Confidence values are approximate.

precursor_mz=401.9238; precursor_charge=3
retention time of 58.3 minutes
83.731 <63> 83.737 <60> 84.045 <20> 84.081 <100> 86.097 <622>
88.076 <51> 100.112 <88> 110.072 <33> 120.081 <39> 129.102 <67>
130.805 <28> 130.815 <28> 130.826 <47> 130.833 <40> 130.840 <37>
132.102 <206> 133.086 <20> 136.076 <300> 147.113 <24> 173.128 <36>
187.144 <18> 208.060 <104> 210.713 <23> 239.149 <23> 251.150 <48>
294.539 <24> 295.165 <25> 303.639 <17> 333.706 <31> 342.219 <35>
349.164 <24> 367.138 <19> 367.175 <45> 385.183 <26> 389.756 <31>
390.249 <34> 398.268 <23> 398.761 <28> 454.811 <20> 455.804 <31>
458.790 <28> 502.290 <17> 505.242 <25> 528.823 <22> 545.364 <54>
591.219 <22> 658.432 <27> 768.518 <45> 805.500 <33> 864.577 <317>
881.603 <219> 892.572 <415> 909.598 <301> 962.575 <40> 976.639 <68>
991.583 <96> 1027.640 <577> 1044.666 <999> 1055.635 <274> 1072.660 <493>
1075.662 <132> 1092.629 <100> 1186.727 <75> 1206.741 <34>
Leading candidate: KIRERIIYI (near certain, 99%)
Modifications: none | Molecular formula: C56H98N16O13 | Calculated mass: 1202.7499 Da | Precursor mass error: -0.3 ppm | Intensity explained: 62% | Bond coverage: 6 of 8 | Protein match: Spectrin beta chain, non-erythrocytic 1 (SPTBN1, Q01082) | Order not fixed by the main ion series: R3-R5
Annotated peaks: [(132.102, "y1"), (295.165, "y2"), (962.575, "y7"), (1075.662, "y8"), (342.219, "b5^2+"), (398.761, "b6^2+"), (909.598, "b7"), (1072.660, "b8"), (333.706, "b5-NH3^2+"), (389.756, "b6-H2O^2+"), (390.249, "b6-NH3^2+"), (892.572, "b7-NH3"), (1055.635, "b8-NH3"), (881.603, "a7"), (1044.666, "a8"), (84.045, "Imm-E-H2O"), (84.081, "Imm-K-NH3"), (86.097, "Imm-L/I"), (136.076, "Imm-Y")]

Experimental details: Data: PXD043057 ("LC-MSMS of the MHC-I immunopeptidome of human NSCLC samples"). Sample origin: Homo sapiens. Sample details: material: lung tumor tissue; clinical group: non-small cell lung carcinoma; extract: MHC class I immunoprecipitation (W6/32), eluted peptides. The workflow contained no protease digestion step. MS/MS acquired on orbitrap.